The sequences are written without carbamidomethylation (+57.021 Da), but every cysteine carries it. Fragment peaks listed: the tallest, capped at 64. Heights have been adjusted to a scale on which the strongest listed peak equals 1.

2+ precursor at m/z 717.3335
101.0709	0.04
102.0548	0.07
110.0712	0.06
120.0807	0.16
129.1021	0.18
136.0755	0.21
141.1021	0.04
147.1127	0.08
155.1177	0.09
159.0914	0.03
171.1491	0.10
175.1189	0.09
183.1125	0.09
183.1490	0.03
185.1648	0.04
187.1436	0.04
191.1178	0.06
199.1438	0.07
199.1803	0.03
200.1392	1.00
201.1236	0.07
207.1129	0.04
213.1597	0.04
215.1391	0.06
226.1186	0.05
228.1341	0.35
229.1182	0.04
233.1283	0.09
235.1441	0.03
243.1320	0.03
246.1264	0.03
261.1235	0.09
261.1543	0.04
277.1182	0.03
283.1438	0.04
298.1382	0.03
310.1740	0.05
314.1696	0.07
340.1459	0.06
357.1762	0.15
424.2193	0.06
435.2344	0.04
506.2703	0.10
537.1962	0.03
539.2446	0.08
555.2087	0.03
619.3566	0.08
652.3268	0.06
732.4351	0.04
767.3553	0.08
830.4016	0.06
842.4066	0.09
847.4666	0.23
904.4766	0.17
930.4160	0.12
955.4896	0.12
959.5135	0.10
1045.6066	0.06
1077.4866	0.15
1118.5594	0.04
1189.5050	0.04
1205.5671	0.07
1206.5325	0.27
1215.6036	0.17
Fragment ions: 102.05 (imm. E); 120.08 (imm. F); 136.08 (imm. Y); 200.14 (a2); 201.12 (int. DI-CO); 215.14 (int. IE-CO); 228.13 (b2); 229.12 (int. DI); 243.13 (int. IE); 277.12 (int. EF); 310.17 (y2); 340.15 (b3-NH3); 357.18 (b3); 424.22 (y3); 539.24 (y4); 555.21 (int. EFYD); 652.33 (y5); 767.36 (y6); 930.42 (y7); 1077.49 (y8); 1189.51 (y9-NH3); 1206.53 (y9)
Interpretation: NIEFYDIDNKY (firm)
Modifications: none | Formula: C66H92N14O22 | Precursor error: +1.0 ppm | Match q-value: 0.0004 | Observed mass: 1432.652 Da | Order not fixed by the main ion series: N1-I2, K10-Y11

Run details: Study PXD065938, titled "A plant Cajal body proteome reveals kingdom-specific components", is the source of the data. Sample source (organism): Nicotiana benthamiana. Experimental condition: material: leaf nuclear fractions and isolated Cajal bodies; extract: fluorescence-activated sorted nuclei and particles, crosslink reversed; method: label-free, Orbitrap Exploris 480, top20 HCD; pooled peak list. Protein digestion was performed with trypsin. Fragment m/z values are singly charged equivalents where a charge could be assigned, and as recorded otherwise.